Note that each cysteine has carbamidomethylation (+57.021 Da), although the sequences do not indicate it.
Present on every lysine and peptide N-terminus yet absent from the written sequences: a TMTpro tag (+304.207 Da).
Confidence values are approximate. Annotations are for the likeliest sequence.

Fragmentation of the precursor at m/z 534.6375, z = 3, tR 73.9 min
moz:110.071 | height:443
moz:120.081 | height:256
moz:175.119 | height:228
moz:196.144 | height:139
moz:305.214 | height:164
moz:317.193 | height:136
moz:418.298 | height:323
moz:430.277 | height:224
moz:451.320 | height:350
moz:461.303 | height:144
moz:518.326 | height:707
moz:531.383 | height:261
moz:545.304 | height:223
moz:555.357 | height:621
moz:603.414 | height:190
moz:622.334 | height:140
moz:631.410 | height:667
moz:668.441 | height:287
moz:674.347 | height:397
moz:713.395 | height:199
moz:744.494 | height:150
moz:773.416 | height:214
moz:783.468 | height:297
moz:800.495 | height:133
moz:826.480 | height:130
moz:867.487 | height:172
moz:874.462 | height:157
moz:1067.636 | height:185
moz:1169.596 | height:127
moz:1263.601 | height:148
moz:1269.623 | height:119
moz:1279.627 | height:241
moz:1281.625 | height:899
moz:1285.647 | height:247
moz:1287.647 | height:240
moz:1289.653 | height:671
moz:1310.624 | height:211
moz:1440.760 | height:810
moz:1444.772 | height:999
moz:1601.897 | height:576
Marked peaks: 451.320 is y1 +K | 867.487 is y5 | 622.334 is b2 +WM | 1601.897 is p | 305.214 is intact tag
Candidate sequences:
  WMIPPEAK + a sodium ion in place of a proton (+21.982 Da) (site open) (confidence 40%)
Precursor neutral mass: 1600.891 Da

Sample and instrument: The origin of the sample is Rattus norvegicus. Experimental condition: material: hippocampus; time: aged (70 weeks old at start); tmt mix: ethanol gavage and water gavage rats; fraction: 14. The proteins underwent trypsin digestion. The measurements were made on Q Exactive HF.